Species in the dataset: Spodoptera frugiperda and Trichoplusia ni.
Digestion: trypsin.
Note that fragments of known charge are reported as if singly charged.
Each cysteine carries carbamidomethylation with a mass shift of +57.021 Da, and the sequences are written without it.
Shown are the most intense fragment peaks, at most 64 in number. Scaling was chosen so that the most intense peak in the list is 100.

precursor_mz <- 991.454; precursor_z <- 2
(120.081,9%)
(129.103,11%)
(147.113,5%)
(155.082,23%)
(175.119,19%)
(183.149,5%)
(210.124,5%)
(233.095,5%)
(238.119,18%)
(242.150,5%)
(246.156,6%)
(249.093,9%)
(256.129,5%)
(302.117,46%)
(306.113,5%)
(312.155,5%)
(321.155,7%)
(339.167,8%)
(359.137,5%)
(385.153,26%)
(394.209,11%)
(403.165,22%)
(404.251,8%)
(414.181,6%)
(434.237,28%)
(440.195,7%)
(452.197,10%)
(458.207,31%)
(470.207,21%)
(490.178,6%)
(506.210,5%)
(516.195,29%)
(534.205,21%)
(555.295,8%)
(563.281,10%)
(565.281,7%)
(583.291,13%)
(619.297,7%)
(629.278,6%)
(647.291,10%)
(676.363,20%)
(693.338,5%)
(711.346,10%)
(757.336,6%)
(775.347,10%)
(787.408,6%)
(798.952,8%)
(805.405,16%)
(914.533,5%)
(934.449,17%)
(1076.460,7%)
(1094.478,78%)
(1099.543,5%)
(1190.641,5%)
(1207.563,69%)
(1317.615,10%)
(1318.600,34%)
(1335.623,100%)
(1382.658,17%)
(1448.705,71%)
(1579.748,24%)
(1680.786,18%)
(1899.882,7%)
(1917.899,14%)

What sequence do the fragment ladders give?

The precursor sits at m/z 991.454 with charge 2+, so the neutral mass is 1980.893 Da.

The y ions, taken from the C-terminus, build up from water plus a proton (19.018):
y1 175.119: +156.101 = R
y2 246.156: +71.037 = A
y4 434.237: +188.081 = a gap that fits G + M, or S + T (order open)
y5 563.281: +129.044 = E
y6 676.363: +113.082 = L/I
y7 805.405: +129.042 = E
y8 934.449: +129.044 = E
y9 1094.478: +160.029 = C(+57.02)
y10 1207.563: +113.085 = L/I
y11 1335.623: +128.060 = Q
y12 1448.705: +113.082 = L/I
y13 1579.748: +131.043 = M
y14 1680.786: +101.038 = T
From the end of the y ladder to the whole peptide (MH+): 301.11 = a gap that fits D + W (order open)

Series: b; read from: N-terminus; start: a proton (1.007):
b2 155.082: +154.075 = a gap that fits G + P (order open)
b3 302.117: +147.035 = M(+15.99)
b4 403.165: +101.048 = T
b5 534.205: +131.040 = M
b6 647.291: +113.086 = L/I
b7 775.347: +128.056 = Q

Together the steps give <gap 154.075>M(+15.99)TMLQLCEELE<gap 188.081>AR, with each open stretch written as its mass. L = Leu or Ile.

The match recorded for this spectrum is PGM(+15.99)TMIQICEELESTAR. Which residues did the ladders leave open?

Gap 154.075 -> PG (154.074)
Gap 188.081 -> ST (188.080)
Its calculated mass is 1980.895 Da, and the precursor gives 1980.893.

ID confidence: 90%
Other possibilities: P(+15.99)GMTMIQICEELESTAR (confidence 5%)
Fragment ions (best match): 175.119 = y1; 246.156 = y2; 434.237 = y4; 563.281 = y5; 676.363 = y6; 805.405 = y7; 934.449 = y8; 1094.478 = y9; 1207.563 = y10; 1335.623 = y11; 1448.705 = y12; 1579.748 = y13; 1680.786 = y14; 155.082 = b2; 302.117 = b3; 403.165 = b4; 534.205 = b5; 647.291 = b6; 775.347 = b7; 1076.460 = y9-H2O; 1317.615 = y11-H2O; 1318.600 = y11-NH3; 238.119 = b3-CH4SO; 339.167 = b4-CH4SO; 385.153 = b4-H2O; 470.207 = b5-CH4SO; 516.195 = b5-H2O; 583.291 = b6-CH4SO; 629.278 = b6-H2O; 711.346 = b7-CH4SO; 757.336 = b7-H2O; 506.210 = a5; 619.297 = a6; 233.095 = int(TM); 242.150 = int(IQ); 249.093 = int(M(+15.99)T); 306.113 = int(GM(+15.99)T)